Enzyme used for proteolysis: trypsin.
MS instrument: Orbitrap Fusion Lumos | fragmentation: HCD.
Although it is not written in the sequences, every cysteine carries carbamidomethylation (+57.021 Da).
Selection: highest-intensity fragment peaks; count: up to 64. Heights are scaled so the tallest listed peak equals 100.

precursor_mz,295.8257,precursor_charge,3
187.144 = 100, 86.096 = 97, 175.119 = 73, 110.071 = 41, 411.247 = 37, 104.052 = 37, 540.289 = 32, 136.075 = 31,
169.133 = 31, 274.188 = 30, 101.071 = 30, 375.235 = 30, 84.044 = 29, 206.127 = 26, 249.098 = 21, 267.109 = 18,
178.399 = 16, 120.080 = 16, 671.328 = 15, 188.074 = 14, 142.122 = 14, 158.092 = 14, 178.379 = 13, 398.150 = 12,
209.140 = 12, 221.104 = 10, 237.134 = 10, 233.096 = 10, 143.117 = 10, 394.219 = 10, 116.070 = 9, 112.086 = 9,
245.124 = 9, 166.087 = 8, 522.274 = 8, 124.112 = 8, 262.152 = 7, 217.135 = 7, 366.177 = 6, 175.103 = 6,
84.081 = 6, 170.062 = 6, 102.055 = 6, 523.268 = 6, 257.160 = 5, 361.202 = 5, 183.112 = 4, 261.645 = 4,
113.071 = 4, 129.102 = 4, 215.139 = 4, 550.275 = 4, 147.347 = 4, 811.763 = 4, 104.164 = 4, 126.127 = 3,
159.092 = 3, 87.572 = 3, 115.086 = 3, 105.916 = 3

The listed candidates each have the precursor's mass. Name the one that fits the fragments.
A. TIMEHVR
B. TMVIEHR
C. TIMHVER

Option: A; peptide: TIMEHVR.

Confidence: confident
Fragment assignments: 175.12 -> y1; 274.19 -> y2; 411.25 -> y3; 206.13 -> y3^2+; 540.29 -> y4; 671.33 -> y5; 215.14 -> b2; 158.09 -> y1-NH3; 257.16 -> y2-NH3; 394.22 -> y3-NH3; 522.27 -> y4-H2O; 523.27 -> y4-NH3; 261.65 -> y4-H2O^2+; 187.14 -> a2; 209.14 -> internal HV-CO; 237.13 -> internal HV; 249.10 -> internal EH-H2O; 267.11 -> internal EH; 366.18 -> internal EHV; 398.15 -> internal MEH; 84.04 -> imm. E-H2O; 86.10 -> imm. L/I; 102.06 -> imm. E; 104.05 -> imm. M; 110.07 -> imm. H; 112.09 -> imm. R-NH3